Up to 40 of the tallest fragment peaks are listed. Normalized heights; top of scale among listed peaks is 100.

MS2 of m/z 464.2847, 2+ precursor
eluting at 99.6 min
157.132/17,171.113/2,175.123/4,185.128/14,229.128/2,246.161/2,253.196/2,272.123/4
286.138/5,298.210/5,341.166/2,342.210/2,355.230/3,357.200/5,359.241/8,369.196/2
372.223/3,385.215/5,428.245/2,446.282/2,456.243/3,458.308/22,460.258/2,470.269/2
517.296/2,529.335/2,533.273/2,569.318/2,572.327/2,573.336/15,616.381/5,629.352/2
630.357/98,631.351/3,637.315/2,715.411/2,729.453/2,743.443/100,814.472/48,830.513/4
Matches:
#1 IAIGDVIAR, near certain, 99%
Mods: none
Calculated mass: 926.5549 Da
Precursor error: -0.1 ppm
Intensity explained: 86%
Bonds covered: 6 of 8
Labelled peaks:
a2+ 157.132
int(IG) 171.113
b2+ 185.128
y2-NH3+ 229.128
int(GDV) 272.123
int(IGD) 286.138
b3+ 298.210
y3-NH3+ 342.210
b4+ 355.230
y3+ 359.241
y7++ 372.223
y4+ 458.308
b5+ 470.269
b6+ 569.318
y5+ 573.336
y6+ 630.357
y7+ 743.443
y8+ 814.472

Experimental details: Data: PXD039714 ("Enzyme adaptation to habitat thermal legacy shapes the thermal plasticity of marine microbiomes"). The sample: organism: marine sediment microbial community; material: marine sediment proteome. Proteins were cut into peptides with trypsin. Recorded on TripleTOF 5600.